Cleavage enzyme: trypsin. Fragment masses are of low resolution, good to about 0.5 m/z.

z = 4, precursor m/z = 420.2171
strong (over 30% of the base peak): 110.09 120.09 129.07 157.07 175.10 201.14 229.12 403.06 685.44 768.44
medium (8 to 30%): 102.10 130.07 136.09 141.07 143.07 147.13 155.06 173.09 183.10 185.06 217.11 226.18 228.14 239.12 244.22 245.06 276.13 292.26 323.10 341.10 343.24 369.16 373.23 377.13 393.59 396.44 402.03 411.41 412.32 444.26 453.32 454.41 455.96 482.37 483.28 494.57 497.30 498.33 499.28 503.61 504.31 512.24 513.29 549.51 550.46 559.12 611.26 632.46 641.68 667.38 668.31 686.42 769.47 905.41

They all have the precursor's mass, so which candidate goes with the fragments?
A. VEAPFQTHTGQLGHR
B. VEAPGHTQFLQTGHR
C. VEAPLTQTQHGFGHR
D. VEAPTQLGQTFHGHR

VEAPFQTHTGQLGHR, option A. Number of matched b and y ions: 13 for A, 7 for B, 8 for C and 7 for D.

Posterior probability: 0.99
Annotated peaks:
ion	m/z
imm H	110.09
imm F	120.09
y1-H2O	157.07
y1	175.10
y3++	185.06
a2	201.14
b2	229.12
y3	369.16
y8++	453.32
b8++	455.96
y4	482.37
y6	667.38
y6 isotope	668.31
y7	768.44
y7 isotope	769.47
y8	905.41